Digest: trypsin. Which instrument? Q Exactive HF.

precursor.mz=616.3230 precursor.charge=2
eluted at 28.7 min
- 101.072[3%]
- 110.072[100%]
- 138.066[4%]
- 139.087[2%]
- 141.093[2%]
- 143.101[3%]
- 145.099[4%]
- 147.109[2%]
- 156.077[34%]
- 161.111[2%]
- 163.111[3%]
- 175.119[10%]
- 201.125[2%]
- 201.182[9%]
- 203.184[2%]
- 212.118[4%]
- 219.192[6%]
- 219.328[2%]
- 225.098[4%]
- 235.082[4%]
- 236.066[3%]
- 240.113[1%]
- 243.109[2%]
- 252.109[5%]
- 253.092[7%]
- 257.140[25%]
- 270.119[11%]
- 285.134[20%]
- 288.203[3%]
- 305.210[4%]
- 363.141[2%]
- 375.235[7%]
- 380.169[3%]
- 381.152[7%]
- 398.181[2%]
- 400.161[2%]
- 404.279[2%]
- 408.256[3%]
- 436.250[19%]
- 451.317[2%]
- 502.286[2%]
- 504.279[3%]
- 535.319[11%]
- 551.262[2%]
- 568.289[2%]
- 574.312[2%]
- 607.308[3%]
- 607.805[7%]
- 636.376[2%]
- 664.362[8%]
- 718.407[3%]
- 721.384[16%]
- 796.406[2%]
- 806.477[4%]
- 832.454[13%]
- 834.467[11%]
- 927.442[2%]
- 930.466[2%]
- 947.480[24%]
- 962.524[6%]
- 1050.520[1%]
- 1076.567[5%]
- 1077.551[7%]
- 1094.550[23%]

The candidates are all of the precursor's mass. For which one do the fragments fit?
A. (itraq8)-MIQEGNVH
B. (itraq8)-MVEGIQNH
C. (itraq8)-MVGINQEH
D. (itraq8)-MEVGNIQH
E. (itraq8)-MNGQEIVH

B, which is (itraq8)-MVEGIQNH. Matched b and y ions per candidate: 4 for A, 11 for B, 5 for C, 7 for D and 5 for E.

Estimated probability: 0.99
Ions assigned:
- 101.07: imm. Q
- 110.07: imm. H
- 138.07: y(1)-H2O
- 156.08: y(1)
- 243.11: internal QN
- 252.11: y(2)-H2O
- 253.09: y(2)-NH3
- 270.12: y(2)
- 305.21: intact tag
- 380.17: y(3)-H2O
- 381.15: y(3)-NH3
- 398.18: y(3)
- 408.26: a(1)
- 436.25: b(1)
- 535.32: b(2)
- 551.26: y(5)-NH3
- 568.29: y(5)
- 607.31: prec-H2O++
- 607.81: prec-NH3++
- 636.38: a(3)
- 664.36: b(3)
- 721.38: b(4)
- 806.48: a(5)
- 834.47: b(5)
- 962.52: b(6)
- 1076.57: b(7)